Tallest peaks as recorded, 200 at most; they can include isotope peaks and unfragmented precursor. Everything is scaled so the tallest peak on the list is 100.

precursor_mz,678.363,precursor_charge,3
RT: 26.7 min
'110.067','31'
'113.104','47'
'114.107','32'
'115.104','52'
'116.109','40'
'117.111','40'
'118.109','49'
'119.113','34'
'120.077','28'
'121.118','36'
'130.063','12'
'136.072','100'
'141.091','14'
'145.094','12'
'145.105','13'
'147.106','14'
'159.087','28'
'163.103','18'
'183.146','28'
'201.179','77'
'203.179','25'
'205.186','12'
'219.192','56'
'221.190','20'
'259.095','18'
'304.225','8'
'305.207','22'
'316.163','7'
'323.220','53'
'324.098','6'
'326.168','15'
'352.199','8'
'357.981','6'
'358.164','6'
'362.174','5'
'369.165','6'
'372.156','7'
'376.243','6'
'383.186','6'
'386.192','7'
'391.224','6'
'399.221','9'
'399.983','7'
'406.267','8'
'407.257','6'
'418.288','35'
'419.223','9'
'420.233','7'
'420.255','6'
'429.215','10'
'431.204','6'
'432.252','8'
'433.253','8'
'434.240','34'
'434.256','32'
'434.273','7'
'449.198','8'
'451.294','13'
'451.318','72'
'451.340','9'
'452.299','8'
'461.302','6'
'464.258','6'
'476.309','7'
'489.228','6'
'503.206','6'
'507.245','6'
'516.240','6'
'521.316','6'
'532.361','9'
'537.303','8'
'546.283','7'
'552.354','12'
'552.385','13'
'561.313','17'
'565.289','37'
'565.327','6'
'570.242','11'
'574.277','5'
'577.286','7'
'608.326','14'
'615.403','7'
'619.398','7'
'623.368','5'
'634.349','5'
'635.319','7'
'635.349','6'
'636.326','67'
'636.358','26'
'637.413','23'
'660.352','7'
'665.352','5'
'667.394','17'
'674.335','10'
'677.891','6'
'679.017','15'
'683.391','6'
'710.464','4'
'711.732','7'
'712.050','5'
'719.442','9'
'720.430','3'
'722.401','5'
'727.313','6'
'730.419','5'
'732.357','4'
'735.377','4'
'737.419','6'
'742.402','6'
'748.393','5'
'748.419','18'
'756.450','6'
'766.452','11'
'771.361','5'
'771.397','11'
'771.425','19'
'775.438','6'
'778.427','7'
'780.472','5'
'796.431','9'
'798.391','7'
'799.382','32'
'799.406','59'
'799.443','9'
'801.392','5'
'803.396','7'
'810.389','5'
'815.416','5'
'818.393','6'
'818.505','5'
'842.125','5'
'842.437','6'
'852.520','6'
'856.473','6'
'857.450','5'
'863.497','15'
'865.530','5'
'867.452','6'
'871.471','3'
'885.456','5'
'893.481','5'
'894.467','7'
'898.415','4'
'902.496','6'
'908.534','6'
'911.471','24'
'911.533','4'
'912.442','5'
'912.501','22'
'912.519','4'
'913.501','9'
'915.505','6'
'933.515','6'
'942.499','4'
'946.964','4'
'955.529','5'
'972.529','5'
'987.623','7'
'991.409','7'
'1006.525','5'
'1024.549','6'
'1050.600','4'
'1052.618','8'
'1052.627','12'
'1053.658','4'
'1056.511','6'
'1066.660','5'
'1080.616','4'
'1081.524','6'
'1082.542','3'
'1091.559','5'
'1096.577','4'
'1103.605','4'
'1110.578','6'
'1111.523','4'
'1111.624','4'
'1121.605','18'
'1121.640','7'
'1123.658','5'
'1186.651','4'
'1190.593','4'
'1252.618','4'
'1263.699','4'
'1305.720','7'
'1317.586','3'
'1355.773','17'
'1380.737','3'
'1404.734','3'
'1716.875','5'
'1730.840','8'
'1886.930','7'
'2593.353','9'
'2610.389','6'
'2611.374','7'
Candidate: [iTRAQ8plex]-EMAYIPLDEDTK[iTRAQ8plex]
Match confidence: 99%
Close rivals: -
Modifications: an iTRAQ 8-plex tag on the N-terminus and an iTRAQ 8-plex tag on K12; Bonds covered: 10 of 11; From protein: ADP,ATP carrier protein (Ahy_A09g046623, A0A444XC33); Protein positions: 496-507; Taxon: Arachis hypogaea; Measured neutral mass: 2032.067 Da; Residues whose order the peaks leave open: D10-T11
Peak annotations: 113.104 reporter ion, 114.107 reporter ion, 115.104 reporter ion, 116.109 reporter ion, 117.111 reporter ion, 118.109 reporter ion, 119.113 reporter ion, 121.118 reporter ion, 358.164 int LDE, 406.267 a1, 434.256 b1, 451.318 y1, 537.303 a2, 561.313 y7(2+), 565.289 b2, 570.242 int PLDED, 608.326 a3, 636.326 b3, 667.394 y3, 778.427 y4-H2O, 796.431 y4, 799.406 b4, 894.467 b5-H2O, 911.471 y5, 1006.525 y6-H2O, 1024.549 y6, 1103.605 y7-H2O, 1121.605 y7, 1380.737 y9-NH3

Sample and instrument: The specimen is from Arachis hypogaea. Conditions of this sample: run type: fraction series; material: shell; extract: high-pH reversed-phase peptide fraction; itraq channels: mixed treatment conditions. For digestion, trypsin was used. Instrument for these spectra: TripleTOF 5600.